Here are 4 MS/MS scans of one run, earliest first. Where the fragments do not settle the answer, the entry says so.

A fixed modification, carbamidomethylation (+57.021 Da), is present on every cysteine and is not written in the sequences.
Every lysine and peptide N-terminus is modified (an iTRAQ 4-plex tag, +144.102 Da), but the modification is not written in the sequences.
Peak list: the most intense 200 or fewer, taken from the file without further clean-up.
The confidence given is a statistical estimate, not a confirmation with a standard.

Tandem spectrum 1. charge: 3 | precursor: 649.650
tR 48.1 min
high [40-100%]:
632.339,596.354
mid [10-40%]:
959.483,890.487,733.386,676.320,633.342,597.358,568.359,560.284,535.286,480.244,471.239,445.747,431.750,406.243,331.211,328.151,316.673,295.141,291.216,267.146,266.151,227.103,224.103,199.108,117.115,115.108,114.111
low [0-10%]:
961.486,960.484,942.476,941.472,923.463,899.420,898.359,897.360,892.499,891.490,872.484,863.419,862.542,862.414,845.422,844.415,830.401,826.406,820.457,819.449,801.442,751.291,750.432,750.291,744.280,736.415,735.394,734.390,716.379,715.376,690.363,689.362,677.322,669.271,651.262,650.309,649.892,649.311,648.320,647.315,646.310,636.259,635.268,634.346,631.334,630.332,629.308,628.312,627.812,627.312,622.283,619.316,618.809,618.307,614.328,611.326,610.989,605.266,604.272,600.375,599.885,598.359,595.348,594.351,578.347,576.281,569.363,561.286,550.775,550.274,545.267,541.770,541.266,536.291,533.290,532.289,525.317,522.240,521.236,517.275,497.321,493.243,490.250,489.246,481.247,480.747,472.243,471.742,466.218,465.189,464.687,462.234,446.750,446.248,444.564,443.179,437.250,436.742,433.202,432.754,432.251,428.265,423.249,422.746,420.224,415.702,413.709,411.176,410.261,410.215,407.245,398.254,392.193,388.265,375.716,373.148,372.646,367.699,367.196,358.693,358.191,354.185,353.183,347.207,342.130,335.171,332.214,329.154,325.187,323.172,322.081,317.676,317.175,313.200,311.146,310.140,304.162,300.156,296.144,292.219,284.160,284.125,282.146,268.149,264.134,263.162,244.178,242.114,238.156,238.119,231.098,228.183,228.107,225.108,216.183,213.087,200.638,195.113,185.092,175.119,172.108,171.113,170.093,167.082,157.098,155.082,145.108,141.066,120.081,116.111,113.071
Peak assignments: y(1) (291.216) | y(2) (406.243) | y(3) (535.286) | y(4) (632.339) | y(4) 2+ (316.673) | y(5) (733.386) | y(5) 2+ (367.196) | y(7) (959.483) | y(7) 2+ (480.244) | b(1) (244.178) | b(2) (331.211) | b(3) (428.265) | b(4) (525.317) | b(5) (596.354) | b(7) (750.432) | y(2)-NH3 2+ (195.113) | y(3)-H2O (517.275) | y(4)-H2O (614.328) | y(5)-H2O (715.376) | y(5)-H2O 2+ (358.191) | y(6)-H2O (844.415) | y(7)-H2O (941.472) | y(7)-H2O 2+ (471.239) | y(9)-H3PO4 2+ (550.274) | y(11)-H3PO4 2+ (627.312) | b(2)-H2O (313.200) | b(5)-H2O (578.347) | b(8)-H3PO4 (819.449) | b(8)-H2O (899.420) | b(9)-H3PO4 (890.487) | a(1) (216.183) | a(4) (497.321) | a(5) (568.359) | PG internal (155.082) | SP-CO internal (157.098) | SP-H2O internal (167.082) | TP-CO internal (171.113) | SP internal (185.092) | TP internal (199.108) | ET-H2O internal (213.087) | PE internal (227.103) | ET internal (231.098) | SPP-H2O internal (264.134) | PPA internal (266.151) | SPP internal (282.146) | PET-H2O internal (310.140) | PGS(ph) internal (322.081) | PAPG internal (323.172) | PET internal (328.151) | PED internal (342.130) | SPPA internal (353.183) | PPAPG internal (420.224) | TPED internal (443.179) | PETPED internal (669.271) | cleaved tag (145.108) | reporter ion (114.111) | reporter ion (115.108) | reporter ion (116.111) | reporter ion (117.115) | PE internal M+1 (228.107) | y(1) M+1 (292.219) | PET-H2O internal M+1 (311.146) | y(4) 2+ M+1 (317.175) | y(4) 2+ M+2 (317.676) | PET internal M+1 (329.154) | b(2) M+1 (332.214) | SPPA internal M+1 (354.185) | y(5)-H2O 2+ M+1 (358.693) | y(5) 2+ M+1 (367.699) | y(2) M+1 (407.245) | y(7)-H2O 2+ M+1 (471.742) | y(7)-H2O 2+ M+2 (472.243) | y(7) 2+ M+1 (480.747) | y(7) 2+ M+2 (481.247) | y(3) M+1 (536.291) | y(9)-H3PO4 2+ M+1 (550.775) | a(5) M+1 (569.363) | b(5) M+1 (597.358) | b(5) M+2 (598.359) | y(11)-H3PO4 2+ M+1 (627.812) | y(11)-H3PO4 2+ M+2 (628.312) | y(4) M+1 (633.342) | y(4) M+2 (634.346) | y(5)-H2O M+1 (716.379) | y(5) M+1 (734.390) | y(5) M+2 (735.394) | b(8)-H3PO4 M+1 (820.457) | y(6)-H2O M+1 (845.422) | b(9)-H3PO4 M+1 (891.490) | b(9)-H3PO4 M+2 (892.499) | y(7)-H2O M+1 (942.476) | y(7) M+1 (960.484) | y(7) M+2 (961.486)
Match: VSPPAPGS(ph)APETPEDK
P(correct): 99%
Chemical formula: C76[13C]6H132N19[15N]2O31P
Share of listed intensity explained: 70%
Precursor neutral mass: 1945.928 Da
Order not shown by the fragments: P6-G7, S8-A9, P10-E11

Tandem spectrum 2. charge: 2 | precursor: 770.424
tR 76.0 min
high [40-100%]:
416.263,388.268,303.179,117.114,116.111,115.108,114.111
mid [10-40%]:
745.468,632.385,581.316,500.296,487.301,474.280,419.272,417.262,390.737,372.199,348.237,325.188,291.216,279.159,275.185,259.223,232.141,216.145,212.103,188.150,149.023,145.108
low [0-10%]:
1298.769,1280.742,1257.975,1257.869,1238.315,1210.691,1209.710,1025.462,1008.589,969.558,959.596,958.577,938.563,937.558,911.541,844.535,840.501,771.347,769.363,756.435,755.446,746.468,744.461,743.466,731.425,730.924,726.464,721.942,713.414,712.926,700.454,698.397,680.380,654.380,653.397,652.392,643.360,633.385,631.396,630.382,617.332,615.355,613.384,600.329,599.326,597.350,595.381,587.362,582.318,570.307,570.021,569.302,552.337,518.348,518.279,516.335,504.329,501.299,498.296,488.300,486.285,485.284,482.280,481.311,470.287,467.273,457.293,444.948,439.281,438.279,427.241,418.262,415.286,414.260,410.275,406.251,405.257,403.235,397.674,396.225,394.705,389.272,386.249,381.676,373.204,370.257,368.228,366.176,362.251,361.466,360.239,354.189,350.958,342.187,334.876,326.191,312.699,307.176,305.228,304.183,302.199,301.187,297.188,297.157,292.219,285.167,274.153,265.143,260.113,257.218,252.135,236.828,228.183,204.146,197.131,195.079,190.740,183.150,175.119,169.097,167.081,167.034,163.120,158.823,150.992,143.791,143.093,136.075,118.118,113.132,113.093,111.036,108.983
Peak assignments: y(1) (291.216) | y(2) (348.237) | b(1) (232.141) | b(2) (303.179) | b(3) (416.263) | b(4) (487.301) | b(6) (698.397) | y(3)-H2O (417.262) | y(5)-H3PO4 (631.396) | b(2)-H2O (285.167) | b(6)-H2O (680.380) | a(1) (204.146) | a(2) (275.185) | a(3) (388.268) | PNL internal (325.188) | LAPN internal (396.225) | cleaved tag (145.108) | reporter ion (114.111) | reporter ion (115.108) | reporter ion (116.111) | reporter ion (117.114) | reporter ion M+1 (118.118) | y(1) M+1 (292.219) | b(2) M+1 (304.183) | PNL internal M+1 (326.191) | a(3) M+1 (389.272) | y(3)-H2O M+1 (418.262) | b(4) M+1 (488.300)
Match: SALAPNLLT(ph)SGK
P(correct): 60%
Other possibilities: SALAPNLLTS(ph)GK (40%)
The peaks do not settle the modification site.
Precursor neutral mass: 1538.833 Da

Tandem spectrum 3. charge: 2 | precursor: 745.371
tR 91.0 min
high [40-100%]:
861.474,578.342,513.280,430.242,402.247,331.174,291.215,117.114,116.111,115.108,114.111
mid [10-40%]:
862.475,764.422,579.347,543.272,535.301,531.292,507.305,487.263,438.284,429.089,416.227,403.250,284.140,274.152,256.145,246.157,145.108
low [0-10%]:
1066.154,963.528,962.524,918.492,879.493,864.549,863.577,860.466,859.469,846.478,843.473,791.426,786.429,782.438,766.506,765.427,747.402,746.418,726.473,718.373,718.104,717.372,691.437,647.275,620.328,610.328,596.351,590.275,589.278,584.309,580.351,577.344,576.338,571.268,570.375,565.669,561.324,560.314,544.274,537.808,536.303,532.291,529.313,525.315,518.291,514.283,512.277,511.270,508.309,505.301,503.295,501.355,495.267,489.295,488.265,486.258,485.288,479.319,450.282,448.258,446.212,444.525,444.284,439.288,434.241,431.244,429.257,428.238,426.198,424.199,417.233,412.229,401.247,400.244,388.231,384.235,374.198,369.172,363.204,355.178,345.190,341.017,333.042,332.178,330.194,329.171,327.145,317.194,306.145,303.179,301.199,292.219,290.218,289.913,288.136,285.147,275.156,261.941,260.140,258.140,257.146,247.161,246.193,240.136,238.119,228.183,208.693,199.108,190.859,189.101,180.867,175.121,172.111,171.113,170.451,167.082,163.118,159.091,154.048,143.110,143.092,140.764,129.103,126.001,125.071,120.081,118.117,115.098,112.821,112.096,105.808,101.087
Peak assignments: y(1) (291.215) | y(2) (438.284) | b(1) (274.152) | b(2) (331.174) | b(3) (430.242) | b(4) (531.292) | y(3)-H3PO4 (507.305) | y(4)-H3PO4 (578.342) | y(5)-H3PO4 (764.422) | y(6)-H3PO4 (861.474) | y(7)-H3PO4 (962.524) | b(3)-H2O (412.229) | b(4)-H2O (513.280) | b(5)-H2O (610.328) | a(1) (246.157) | a(2) (303.179) | a(3) (402.247) | a(4) (503.295) | TP-CO internal (171.113) | TP internal (199.108) | GVT-H2O internal (240.136) | PW-CO internal (256.145) | GVT internal (258.140) | PW internal (284.140) | PWA internal (355.178) | imm. F (120.081) | imm. W (159.091) | cleaved tag (145.108) | reporter ion (114.111) | reporter ion (115.108) | reporter ion (116.111) | reporter ion (117.114) | reporter ion M+1 (118.117) | a(1) M+1 (247.161) | PW-CO internal M+1 (257.146) | b(1) M+1 (275.156) | PW internal M+1 (285.147) | y(1) M+1 (292.219) | b(2) M+1 (332.178) | a(3) M+1 (403.250) | b(3) M+1 (431.244) | y(2) M+1 (439.288) | y(3)-H3PO4 M+1 (508.309) | b(4)-H2O M+1 (514.283) | b(4) M+1 (532.291) | y(4)-H3PO4 M+1 (579.347) | y(4)-H3PO4 M+2 (580.351) | y(5)-H3PO4 M+1 (765.427) | y(6)-H3PO4 M+1 (862.475) | y(7)-H3PO4 M+1 (963.528)
Match: EGVTPWAS(ph)FK
P(correct): 99%
Chemical formula: C61[13C]6H101N14[15N]2O20P
Share of listed intensity explained: 80%
Precursor neutral mass: 1488.727 Da
Order not shown by the fragments: P5-S8

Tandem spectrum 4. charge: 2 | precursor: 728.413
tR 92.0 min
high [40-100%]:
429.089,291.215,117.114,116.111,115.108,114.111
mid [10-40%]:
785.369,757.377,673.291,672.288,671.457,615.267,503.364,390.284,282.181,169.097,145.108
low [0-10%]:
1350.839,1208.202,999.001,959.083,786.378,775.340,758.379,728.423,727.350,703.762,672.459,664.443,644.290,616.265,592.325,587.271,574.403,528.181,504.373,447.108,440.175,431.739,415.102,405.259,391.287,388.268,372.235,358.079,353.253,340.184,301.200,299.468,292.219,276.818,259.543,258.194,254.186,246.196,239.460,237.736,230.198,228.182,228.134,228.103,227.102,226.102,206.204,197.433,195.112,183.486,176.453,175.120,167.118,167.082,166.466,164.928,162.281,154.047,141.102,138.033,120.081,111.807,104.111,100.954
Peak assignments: y(1) (291.215) | y(2) (390.284) | y(3) (503.364) | y(4) (574.403) | y(5) (671.457) | b(1) (258.194) | b(2) (372.235) | b(3) (615.267) | b(4) (672.288) | b(5) (785.369) | a(1) (230.198) | a(3) (587.271) | a(4) (644.290) | a(5) (757.377) | precursor 2+ (728.423) | PA-CO internal (141.102) | PA internal (169.097) | IPA internal (282.181) | NY(ph) internal (358.079) | NY(ph)G internal (415.102) | NY(ph)GI internal (528.181) | cleaved tag (145.108) | reporter ion (114.111) | reporter ion (115.108) | reporter ion (116.111) | reporter ion (117.114) | y(1) M+1 (292.219) | y(2) M+1 (391.287) | y(3) M+1 (504.373) | b(3) M+1 (616.265) | y(5) M+1 (672.459) | b(4) M+1 (673.291) | a(5) M+1 (758.379) | b(5) M+1 (786.378)
Match: LNY(ph)GIPAIVK
P(correct): 99%
Chemical formula: C60[13C]6H111N14[15N]2O18P
Share of listed intensity explained: 82%
Precursor neutral mass: 1454.811 Da
Order not shown by the fragments: none

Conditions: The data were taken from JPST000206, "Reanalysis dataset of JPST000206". The sample derives from Homo sapiens. Conditions of this sample: strain: HCT116; material: cells; extract: IMAC phosphopeptide enrichment; itraq mix: metastatic clone (116, 117) and non-metastatic parent clone (114, 115). The proteins underwent trypsin digestion. The experiment used LTQ Orbitrap Velos as its mass spectrometer.